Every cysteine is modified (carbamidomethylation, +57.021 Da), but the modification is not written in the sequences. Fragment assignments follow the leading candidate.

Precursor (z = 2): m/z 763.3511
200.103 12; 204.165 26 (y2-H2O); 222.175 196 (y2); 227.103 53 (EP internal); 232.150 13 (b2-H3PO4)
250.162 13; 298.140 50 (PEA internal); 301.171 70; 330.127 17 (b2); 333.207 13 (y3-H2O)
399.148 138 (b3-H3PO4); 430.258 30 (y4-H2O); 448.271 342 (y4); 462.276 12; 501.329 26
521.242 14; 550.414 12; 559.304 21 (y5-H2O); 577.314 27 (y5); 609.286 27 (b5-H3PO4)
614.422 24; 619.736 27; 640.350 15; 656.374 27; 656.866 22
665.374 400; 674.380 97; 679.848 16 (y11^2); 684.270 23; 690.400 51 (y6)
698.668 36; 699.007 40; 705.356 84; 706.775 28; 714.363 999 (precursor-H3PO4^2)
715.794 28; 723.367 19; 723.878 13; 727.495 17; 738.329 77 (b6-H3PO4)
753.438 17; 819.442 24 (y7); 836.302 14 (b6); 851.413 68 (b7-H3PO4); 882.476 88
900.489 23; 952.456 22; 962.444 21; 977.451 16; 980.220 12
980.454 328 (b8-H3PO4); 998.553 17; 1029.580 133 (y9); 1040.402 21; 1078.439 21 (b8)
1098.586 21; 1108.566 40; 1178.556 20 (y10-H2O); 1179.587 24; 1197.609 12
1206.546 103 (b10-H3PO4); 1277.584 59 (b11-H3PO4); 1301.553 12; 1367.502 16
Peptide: S(ph)R(+6)S(ph)PLELEPEAK(+4)
Confidence in the match: almost certain, 99%
Mods: phosphorylation on S1, a heavy SILAC label on R2, phosphorylation on S3 and a SILAC label on K12; Elemental formula: C52[13C]6H96[2H]4N16O27P2; Bonds covered: 8 of 11; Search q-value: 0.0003

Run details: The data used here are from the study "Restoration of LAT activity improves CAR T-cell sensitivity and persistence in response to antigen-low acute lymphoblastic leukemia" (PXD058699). Taxonomy: Homo sapiens. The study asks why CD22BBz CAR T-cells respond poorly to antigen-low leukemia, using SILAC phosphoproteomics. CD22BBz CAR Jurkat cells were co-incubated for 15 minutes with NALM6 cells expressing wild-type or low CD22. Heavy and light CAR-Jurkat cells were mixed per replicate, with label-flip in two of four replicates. The sample: strain: Jurkat (CD22BBz CAR clone) co-incubated with NALM6; material: cells; time: 15 min co-incubation; extract: phosphopeptides (TiO2 and Fe-NTA enrichment); fraction: high pH fraction 5. Protein digestion was performed with trypsin. Spectra from Q Exactive HF-X, fragmentation method HCD.